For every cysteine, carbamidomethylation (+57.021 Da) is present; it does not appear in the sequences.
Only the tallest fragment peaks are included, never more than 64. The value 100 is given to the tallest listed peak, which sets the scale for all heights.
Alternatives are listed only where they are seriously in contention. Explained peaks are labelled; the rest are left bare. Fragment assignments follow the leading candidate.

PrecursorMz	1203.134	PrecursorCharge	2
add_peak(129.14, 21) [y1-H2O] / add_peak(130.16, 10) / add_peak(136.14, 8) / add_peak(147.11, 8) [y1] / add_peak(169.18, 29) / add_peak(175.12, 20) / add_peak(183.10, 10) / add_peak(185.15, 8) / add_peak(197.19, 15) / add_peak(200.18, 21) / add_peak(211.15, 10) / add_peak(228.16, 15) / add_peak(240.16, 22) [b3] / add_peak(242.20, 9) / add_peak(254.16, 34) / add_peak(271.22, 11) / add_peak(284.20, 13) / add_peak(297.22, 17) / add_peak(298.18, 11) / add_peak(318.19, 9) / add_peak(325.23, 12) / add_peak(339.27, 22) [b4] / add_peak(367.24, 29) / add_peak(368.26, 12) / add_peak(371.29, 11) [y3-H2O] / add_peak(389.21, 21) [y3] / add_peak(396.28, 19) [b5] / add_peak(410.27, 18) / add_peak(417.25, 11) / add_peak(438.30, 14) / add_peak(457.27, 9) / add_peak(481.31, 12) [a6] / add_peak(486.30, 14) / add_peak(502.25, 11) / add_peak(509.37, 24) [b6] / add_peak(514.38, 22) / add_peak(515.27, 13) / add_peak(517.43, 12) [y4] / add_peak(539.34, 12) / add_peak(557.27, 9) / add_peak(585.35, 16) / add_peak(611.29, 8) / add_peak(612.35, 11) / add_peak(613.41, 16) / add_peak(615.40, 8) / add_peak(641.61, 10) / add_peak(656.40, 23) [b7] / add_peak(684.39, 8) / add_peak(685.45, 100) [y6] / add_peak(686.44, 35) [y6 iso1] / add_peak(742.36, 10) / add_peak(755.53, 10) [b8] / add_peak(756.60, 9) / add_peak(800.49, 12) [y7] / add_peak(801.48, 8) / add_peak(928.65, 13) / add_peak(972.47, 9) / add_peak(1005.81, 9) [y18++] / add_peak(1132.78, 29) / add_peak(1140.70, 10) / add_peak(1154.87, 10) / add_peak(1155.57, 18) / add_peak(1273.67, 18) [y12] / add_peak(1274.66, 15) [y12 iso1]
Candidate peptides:
#1 AAPVGLFVETFGSETVDPAKIEK | very high
Mods: none
Formula: C110H173N25O35
Share of listed intensity explained: 39%
Cleavages seen: 12 of 22
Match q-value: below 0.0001
Protein: S-adenosylmethionine synthase (metK, A0QWT3)
Protein positions: 322-344
Species: Mycolicibacterium smegmatis
Observed mass: 2404.253 Da
Residues whose order the peaks leave open: A1-P3, E9-F11, G12-V16, P18-A19, I21-E22

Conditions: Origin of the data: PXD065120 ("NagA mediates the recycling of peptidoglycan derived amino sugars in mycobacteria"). The sample is from Mycolicibacterium smegmatis. Recorded for this sample: material: whole cells; medium: Middlebrook 7H9; time: mid-exponential phase (OD600 0.8); genotype: wild type. The digest was prepared with trypsin. Measurements were performed with Orbitrap Fusion as the instrument. MS2 resolution: low (0.5 m/z tolerance).